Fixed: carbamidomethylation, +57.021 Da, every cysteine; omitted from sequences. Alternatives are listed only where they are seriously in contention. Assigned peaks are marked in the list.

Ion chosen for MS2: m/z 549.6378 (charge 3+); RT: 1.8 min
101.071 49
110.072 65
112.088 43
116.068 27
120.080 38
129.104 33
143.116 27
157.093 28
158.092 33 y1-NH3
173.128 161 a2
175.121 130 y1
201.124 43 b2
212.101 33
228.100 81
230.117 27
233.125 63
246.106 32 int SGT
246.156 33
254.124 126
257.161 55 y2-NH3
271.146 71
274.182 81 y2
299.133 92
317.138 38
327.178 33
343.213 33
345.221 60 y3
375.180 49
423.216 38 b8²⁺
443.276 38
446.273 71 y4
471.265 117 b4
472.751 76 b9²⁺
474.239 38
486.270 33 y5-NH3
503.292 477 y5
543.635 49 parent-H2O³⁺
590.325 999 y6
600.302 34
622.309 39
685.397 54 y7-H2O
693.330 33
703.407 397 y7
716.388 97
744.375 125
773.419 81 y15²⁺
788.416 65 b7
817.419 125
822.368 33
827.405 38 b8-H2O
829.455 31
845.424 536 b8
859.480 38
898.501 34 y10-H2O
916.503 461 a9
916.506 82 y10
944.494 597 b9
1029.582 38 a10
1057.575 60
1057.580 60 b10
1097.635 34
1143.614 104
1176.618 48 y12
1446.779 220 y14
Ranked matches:
  TVNRPYGGVLSGTAVR (prob. 99%)
Formula: C71H119N23O22; Calculated monoisotopic mass: 1645.8900 Da; Precursor mass error: +1.0 ppm; Intensity explained: 74%; Bond coverage: 13 of 15; Stretches of unproven order: N3-R4, P5-Y6

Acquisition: Embryos from imbibed half-grains were extracted in 8 M urea, digested with Lys-C and trypsin, and SDB-XC desalted. Phosphopeptides were enriched by HAMMOC titania tips and analysed by LC-MS/MS on a TripleTOF 5600. Sample details: organism: Hordeum vulgare; strain: Golden Promise; material: embryo; extract: phosphopeptide enrichment (HAMMOC, titania). Proteins were cut into peptides with trypsin. Source instrument: TripleTOF 5600.